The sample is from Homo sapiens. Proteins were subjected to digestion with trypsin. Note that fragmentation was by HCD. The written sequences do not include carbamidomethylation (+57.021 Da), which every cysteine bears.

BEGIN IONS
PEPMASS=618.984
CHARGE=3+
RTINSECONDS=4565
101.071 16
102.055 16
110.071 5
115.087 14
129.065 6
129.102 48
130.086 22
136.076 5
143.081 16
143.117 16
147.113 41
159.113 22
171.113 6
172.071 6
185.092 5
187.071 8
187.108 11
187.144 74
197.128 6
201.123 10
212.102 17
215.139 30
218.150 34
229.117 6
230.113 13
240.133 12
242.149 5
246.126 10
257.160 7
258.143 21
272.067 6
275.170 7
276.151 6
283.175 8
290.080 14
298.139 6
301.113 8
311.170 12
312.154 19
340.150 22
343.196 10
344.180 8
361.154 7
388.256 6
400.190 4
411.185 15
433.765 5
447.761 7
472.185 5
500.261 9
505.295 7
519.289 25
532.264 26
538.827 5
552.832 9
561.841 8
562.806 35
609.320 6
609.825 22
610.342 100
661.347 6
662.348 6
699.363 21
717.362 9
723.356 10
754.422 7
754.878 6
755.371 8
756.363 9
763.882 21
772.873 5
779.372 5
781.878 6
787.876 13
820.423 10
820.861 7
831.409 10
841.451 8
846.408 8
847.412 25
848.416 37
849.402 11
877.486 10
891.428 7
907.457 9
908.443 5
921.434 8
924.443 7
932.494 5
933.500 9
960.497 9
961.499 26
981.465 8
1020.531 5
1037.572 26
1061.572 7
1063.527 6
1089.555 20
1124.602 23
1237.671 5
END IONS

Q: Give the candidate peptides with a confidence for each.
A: AASVECISPVSPRAPDAK (confident)

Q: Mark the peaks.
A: 102.055 -> E immonium, 115.087 -> a2, 129.102 -> y1-H2O, 130.086 -> y1-NH3, 143.081 -> b2, 147.113 -> y1, 201.123 -> y2-NH3, 212.102 -> b3-H2O, 218.150 -> y2, 230.113 -> b3, 240.133 -> int(ASV-H2O), 258.143 -> int(ASV), 311.170 -> b4-H2O, 361.154 -> int(CIS), 519.289 -> y10 2+, 562.806 -> y11 2+, 610.342 -> y12-H2O 2+, 699.363 -> y13 2+, 754.422 -> y7, 754.878 -> y14-H2O 2+, 755.371 -> y14-NH3 2+, 763.882 -> y14 2+, 841.451 -> y8, 846.408 -> b17-NH3 2+, 848.416 -> y16-NH3 2+, 1037.572 -> y10, 1124.602 -> y11